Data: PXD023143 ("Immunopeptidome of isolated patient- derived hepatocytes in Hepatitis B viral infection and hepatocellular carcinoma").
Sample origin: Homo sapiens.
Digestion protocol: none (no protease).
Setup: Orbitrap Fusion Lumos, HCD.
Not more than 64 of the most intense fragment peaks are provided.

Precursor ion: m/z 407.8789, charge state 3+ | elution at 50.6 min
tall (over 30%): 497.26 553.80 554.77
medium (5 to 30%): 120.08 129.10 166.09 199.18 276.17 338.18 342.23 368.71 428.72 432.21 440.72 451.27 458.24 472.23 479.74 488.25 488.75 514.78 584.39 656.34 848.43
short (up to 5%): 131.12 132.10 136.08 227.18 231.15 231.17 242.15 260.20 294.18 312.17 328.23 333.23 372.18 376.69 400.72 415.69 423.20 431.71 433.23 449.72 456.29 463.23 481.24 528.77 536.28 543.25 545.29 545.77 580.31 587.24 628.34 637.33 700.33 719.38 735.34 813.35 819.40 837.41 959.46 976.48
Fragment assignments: 120.08 -> immonium F | 166.09 -> y1 | 428.72 -> b7 2+ | 463.23 -> b8-H2O 2+ | 472.23 -> b8 2+ | 488.25 -> y8-H2O 2+ | 488.75 -> y8-NH3 2+ | 497.26 -> y8 2+ | 528.77 -> b9 2+ | 545.77 -> y9-H2O 2+ | 554.77 -> y9 2+ | 637.33 -> y5 | 700.33 -> b6 | 819.40 -> y7-H2O | 837.41 -> y7 | 976.48 -> y8-NH3
First choice: IDRAEDRSIF 0.99
Chemical formula: C52H84N16O18 | Monoisotopic mass: 1220.6149 Da | Error: -0.1 ppm | Backbone bonds with an ion: 8 of 9 | Protein match: Carbamoyl-phosphate synthase [ammonia], mitochondrial (CPS1, P31327) | Residues: 1083-1092 | Species: Homo sapiens | Residues the ladder does not order: A4-E5